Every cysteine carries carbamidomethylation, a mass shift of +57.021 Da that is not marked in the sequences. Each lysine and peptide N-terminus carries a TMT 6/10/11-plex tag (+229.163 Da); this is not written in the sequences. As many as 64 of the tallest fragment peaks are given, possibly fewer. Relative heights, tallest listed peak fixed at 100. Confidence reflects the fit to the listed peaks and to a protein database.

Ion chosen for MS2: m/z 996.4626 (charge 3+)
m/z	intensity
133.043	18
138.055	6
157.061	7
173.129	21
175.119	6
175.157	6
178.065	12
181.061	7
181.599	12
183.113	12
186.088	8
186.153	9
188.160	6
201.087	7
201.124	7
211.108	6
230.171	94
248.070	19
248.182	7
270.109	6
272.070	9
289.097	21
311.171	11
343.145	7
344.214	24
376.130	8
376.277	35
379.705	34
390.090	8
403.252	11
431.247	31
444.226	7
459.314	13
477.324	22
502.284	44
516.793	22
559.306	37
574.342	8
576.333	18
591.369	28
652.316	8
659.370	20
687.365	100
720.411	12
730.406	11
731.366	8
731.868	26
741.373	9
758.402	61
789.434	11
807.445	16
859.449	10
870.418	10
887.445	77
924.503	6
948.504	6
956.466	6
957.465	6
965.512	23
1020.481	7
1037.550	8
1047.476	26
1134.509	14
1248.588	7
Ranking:
1) NSAGQAECSCQVTVDDAGTSENTK (prob. 0.99)
Molecular formula: C112[13C]8H197N33[15N]2O49S2; Calculated mass: 2986.3650 Da; Precursor mass error: +0.3 ppm; Share of listed intensity explained: 75%; Backbone bonds with an ion: 15 of 23; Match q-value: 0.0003; Protein's organism: Rattus norvegicus
Annotation:
133.043	18	C(cam) immonium
138.055	6	unknown
157.061	7	unknown
173.129	21	internal VT-28
175.119	6	unknown
175.157	6	unknown
178.065	12	unknown
181.061	7	unknown
181.599	12	unknown
183.113	12	internal VT-18
186.088	8	internal GQ
186.153	9	unknown
188.160	6	unknown
201.087	7	internal AE
201.124	7	internal VT
211.108	6	unknown
230.171	94	whole tag
248.070	19	internal CS
248.182	7	unknown
270.109	6	unknown
272.070	9	unknown
289.097	21	internal CQ
311.171	11	unknown
343.145	7	unknown
344.214	24	b1
376.130	8	internal SCQ
376.277	35	y1
379.705	34	unknown
390.090	8	unknown
403.252	11	a2
431.247	31	b2
444.226	7	unknown
459.314	13	y2-18
477.324	22	y2
502.284	44	b3
516.793	22	unknown
559.306	37	b4
574.342	8	y3-17
576.333	18	unknown
591.369	28	y3
652.316	8	unknown
659.370	20	a5
687.365	100	b5
720.411	12	y4
730.406	11	a6
731.366	8	unknown
731.868	26	unknown
741.373	9	b6-17
758.402	61	b6
789.434	11	y5-18
807.445	16	y5
859.449	10	a7
870.418	10	b7-17
887.445	77	b7
924.503	6	unknown
948.504	6	unknown
956.466	6	unknown
957.465	6	unknown
965.512	23	y7
1020.481	7	unknown
1037.550	8	unknown
1047.476	26	b8
1134.509	14	b9
1248.588	7	y10-18

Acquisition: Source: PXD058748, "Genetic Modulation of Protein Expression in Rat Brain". Sample: Rattus norvegicus. Sample details: material: whole brain. The protease here was trypsin. Setup: Orbitrap Fusion, HCD.